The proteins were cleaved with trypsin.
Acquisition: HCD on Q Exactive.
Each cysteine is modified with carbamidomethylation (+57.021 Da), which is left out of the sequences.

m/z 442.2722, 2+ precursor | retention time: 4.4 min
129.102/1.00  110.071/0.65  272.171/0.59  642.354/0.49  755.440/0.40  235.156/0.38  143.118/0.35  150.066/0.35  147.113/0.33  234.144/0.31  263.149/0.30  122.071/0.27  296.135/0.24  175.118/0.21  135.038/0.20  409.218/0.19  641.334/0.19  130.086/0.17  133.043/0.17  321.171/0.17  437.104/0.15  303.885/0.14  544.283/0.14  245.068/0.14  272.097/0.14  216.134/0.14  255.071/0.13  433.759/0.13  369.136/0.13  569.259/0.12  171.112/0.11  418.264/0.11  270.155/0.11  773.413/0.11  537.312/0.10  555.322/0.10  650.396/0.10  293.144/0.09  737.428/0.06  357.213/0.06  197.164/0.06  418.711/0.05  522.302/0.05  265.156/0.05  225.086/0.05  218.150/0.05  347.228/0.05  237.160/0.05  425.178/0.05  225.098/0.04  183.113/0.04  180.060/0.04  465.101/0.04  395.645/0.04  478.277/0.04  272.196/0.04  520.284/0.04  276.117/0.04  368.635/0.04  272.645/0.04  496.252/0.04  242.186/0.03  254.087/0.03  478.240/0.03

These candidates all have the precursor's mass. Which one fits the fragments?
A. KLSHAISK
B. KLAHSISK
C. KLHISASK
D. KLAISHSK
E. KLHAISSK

KLSHAISK (A).

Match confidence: 99%
Explained peaks: 147.113 -> y_1, 234.144 -> y_2, 347.228 -> y_3, 418.264 -> y_4, 555.322 -> y_5, 642.354 -> y_6, 755.440 -> y_7, 242.186 -> b_2, 537.312 -> b_5, 650.396 -> b_6, 737.428 -> b_7, 129.102 -> y_1-H2O, 130.086 -> y_1-NH3, 216.134 -> y_2-H2O, 520.284 -> b_5-NH3, 433.759 -> prec-NH3 2+, 296.135 -> internal SHA, 409.218 -> internal LSHA, 110.071 -> imm(H)